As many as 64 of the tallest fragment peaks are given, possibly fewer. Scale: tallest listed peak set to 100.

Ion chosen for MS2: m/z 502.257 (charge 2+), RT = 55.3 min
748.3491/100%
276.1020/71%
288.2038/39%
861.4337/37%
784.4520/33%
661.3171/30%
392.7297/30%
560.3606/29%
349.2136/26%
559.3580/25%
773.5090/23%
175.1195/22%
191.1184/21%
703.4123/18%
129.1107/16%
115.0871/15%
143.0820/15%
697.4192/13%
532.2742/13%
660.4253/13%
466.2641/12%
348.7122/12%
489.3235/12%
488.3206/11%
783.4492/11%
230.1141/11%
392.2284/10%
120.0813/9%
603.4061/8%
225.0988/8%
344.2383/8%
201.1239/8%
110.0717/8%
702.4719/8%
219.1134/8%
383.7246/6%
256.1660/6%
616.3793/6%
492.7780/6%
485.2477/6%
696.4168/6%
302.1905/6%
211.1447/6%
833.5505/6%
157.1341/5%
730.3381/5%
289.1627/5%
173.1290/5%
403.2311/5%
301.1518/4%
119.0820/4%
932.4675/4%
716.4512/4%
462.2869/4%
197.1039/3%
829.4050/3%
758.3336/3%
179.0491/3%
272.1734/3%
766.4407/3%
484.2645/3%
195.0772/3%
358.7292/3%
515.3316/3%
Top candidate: AALSEEDIR [99%]
Mods: none | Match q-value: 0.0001 | Protein: Adenylosuccinate lyase (purB, Q2K7Y3) | Location: 404-412 | Stretches of unproven order: none
Fragment ions:
115.0871,a2
143.0820,b2
175.1195,y1
256.1660,b3
288.2038,y2
403.2311,y3
532.2742,y4
661.3171,y5
730.3381,y6-H2O
748.3491,y6
861.4337,y7
932.4675,y8
Looks chimeric with: AFSHASLLR (2+, m/z 501.28): b2 219.1134, y4 488.3206, y5 559.3580, y6 696.4168, y7 783.4492

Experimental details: This sample is of Rhizobium etli CFN 42 origin. Proteins were subjected to digestion with trypsin. Acquired on LTQ with HCD.